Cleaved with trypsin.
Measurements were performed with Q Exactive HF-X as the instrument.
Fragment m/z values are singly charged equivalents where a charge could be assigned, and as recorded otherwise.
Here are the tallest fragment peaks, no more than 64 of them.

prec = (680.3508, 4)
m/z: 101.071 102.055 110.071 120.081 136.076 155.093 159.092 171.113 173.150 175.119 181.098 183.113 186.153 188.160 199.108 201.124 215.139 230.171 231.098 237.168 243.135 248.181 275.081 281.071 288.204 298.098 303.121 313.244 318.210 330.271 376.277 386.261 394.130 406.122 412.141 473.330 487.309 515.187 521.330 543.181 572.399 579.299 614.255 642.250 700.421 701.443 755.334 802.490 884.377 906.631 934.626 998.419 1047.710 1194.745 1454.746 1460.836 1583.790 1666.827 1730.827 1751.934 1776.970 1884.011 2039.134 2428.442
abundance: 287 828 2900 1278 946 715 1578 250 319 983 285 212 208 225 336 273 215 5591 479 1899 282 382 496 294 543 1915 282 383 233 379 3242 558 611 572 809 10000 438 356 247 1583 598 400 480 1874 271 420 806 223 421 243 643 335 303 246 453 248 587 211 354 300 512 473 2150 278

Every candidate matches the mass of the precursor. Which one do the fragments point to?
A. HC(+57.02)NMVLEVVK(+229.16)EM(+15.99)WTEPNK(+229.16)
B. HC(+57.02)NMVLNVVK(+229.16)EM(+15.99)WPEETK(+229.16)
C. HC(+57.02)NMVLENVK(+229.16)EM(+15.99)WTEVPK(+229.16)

Candidate C.

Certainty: very likely
Ion assignments: 102.055 (E immonium) | 110.071 (H immonium) | 159.092 (W immonium) | 215.139 (internal LE-CO) | 230.171 (tag ion) | 231.098 (internal TE) | 237.168 (y2++) | 243.135 (internal LE) | 275.081 (internal C(+57.02)N) | 298.098 (b2) | 376.277 (y1) | 394.130 (b3-H2O) | 406.122 (internal C(+57.02)NM) | 412.141 (b3) | 473.330 (y2) | 487.309 (internal K(+229.16)E) | 515.187 (a4) | 543.181 (b4) | 572.399 (y3) | 614.255 (a5) | 642.250 (b5) | 700.421 (internal ENVK(+229.16)) | 701.443 (y4) | 755.334 (b6) | 802.490 (y5) | 884.377 (b7) | 998.419 (b8) | 1454.746 (b10) | 1583.790 (b11) | 1666.827 (b12-CH4SO) | 1730.827 (b12)